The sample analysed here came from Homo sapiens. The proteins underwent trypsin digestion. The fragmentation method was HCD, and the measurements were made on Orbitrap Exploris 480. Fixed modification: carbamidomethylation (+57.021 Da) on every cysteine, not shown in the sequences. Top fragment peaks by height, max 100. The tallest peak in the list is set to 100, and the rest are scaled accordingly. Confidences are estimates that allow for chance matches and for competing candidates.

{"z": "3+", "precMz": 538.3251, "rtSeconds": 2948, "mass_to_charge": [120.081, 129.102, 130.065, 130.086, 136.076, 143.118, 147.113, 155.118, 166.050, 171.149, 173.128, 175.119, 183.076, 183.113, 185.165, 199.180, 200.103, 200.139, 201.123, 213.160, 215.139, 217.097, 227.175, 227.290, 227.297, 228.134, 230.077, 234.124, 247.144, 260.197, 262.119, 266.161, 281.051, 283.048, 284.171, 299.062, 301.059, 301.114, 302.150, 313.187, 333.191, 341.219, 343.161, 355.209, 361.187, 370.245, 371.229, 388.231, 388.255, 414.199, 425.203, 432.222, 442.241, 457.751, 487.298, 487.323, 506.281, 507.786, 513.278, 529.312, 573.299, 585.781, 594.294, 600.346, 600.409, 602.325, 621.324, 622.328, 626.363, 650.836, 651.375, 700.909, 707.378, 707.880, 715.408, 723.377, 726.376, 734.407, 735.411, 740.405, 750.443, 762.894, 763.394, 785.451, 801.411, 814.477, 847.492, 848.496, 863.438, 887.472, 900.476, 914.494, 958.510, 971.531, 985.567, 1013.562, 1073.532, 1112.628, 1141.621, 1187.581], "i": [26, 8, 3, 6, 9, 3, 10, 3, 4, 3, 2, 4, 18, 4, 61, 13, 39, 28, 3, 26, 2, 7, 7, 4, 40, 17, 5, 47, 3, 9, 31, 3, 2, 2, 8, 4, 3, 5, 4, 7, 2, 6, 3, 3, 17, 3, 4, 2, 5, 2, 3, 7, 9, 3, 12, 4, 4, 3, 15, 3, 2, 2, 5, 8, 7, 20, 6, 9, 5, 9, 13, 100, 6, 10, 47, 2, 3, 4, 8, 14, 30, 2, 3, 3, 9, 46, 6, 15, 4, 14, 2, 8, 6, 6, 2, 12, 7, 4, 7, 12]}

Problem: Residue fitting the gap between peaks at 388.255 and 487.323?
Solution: Measured gap 99.068 versus residue mass 99.068: a match to valine (V).

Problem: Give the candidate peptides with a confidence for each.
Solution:
  IVVTRSEIDLVQIK [0.99]

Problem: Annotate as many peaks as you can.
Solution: y1 +K = 147.113; y2 +I = 260.197; y3 +Q = 388.255; y4 +V = 487.323; y5 +L = 600.409; y11(2+) = 651.375; y12(2+) +V = 700.909; y13(2+) +V = 750.443; b2 +IV = 213.160; b7 = 785.451; b9 +ID = 1013.562; y1-H2O = 129.102; y1-NH3 = 130.086; y3-H2O = 370.245; y3-NH3 = 371.229; a2 = 185.165; a9 = 985.567; internal LVQ = 341.219
Probable second peptide in the scan: AQIINDAFNLASAHK (3+, m/z 538.29): b2 = 200.103; y2 = 284.171; b3 = 313.187; y3 = 355.209; y4 = 442.241; y5 = 513.278; y6 = 626.363; b7 = 726.376; y7 = 740.405; y8 = 887.472; y9 = 958.510; y10 = 1073.532; y11 = 1187.581